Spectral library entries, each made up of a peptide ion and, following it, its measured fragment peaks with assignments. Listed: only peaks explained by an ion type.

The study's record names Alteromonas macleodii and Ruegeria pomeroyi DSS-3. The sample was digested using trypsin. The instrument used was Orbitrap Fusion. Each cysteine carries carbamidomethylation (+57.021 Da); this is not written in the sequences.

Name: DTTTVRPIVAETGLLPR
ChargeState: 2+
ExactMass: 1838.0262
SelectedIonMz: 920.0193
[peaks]
• m/z: 175.119 | I: 647 y1
• m/z: 189.087 | I: 90 a2
• m/z: 199.071 | I: 149 b2-H2O
• m/z: 217.081 | I: 115 b2
• m/z: 255.145 | I: 414 y2-NH3
• m/z: 272.171 | I: 174 y2
• m/z: 300.120 | I: 152 b3-H2O
• m/z: 401.166 | I: 229 b4-H2O
• m/z: 500.234 | I: 100 b5-H2O
• m/z: 656.409 | I: 310 y6
• m/z: 674.351 | I: 180 b6
• m/z: 856.488 | I: 94 y8
• m/z: 862.506 | I: 1000 y16++
• m/z: 911.015 | I: 189 prec-H2O++
• m/z: 911.513 | I: 340 prec-NH3++
• m/z: 1165.692 | I: 604 y11
• m/z: 1183.628 | I: 190 b11
• m/z: 1304.766 | I: 149 y12-NH3
• m/z: 1341.705 | I: 97 b13
• m/z: 1454.796 | I: 118 b14
• m/z: 1539.867 | I: 109 a15
• m/z: 1540.860 | I: 135 a15 13C
• m/z: 1567.857 | I: 159 b15
How sure: confident